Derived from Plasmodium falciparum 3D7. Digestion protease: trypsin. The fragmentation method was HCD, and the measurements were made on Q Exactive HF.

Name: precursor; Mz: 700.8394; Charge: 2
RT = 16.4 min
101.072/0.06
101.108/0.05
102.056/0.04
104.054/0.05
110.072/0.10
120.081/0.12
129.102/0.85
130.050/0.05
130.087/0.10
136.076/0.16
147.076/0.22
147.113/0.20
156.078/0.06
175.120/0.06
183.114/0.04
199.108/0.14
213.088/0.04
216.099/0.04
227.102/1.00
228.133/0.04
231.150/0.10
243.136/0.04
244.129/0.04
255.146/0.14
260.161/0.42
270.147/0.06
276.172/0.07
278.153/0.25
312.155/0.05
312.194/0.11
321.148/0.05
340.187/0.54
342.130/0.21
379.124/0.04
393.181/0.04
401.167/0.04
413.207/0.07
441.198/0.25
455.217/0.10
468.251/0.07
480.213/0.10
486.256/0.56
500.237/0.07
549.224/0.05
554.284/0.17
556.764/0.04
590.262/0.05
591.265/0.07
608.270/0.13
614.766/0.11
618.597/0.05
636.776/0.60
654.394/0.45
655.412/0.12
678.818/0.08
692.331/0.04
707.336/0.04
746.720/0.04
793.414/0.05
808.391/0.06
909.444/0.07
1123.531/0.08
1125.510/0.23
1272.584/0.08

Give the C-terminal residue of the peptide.
K, that is, lysine.

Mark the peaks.
147.11,y1 +K
278.15,y2 +M
393.18,y3 +D
480.21,y4 +S
608.27,y5 +Q
707.34,y6 +V
808.39,y7 +T
909.44,y8 +T
455.22,y8^2
1125.51,y10 +SE
1272.58,y11 +F
276.17,b2 +KF
793.41,b7
1123.53,b10 +QSD
129.10,y1-H2O
130.09,y1-NH3
590.26,y5-H2O
101.11,a1
692.33,parent-NH3^2
101.07,Q immonium
102.06,E immonium
104.05,M immonium
120.08,F immonium

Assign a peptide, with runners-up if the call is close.
KFSETTVQSDMK - 99%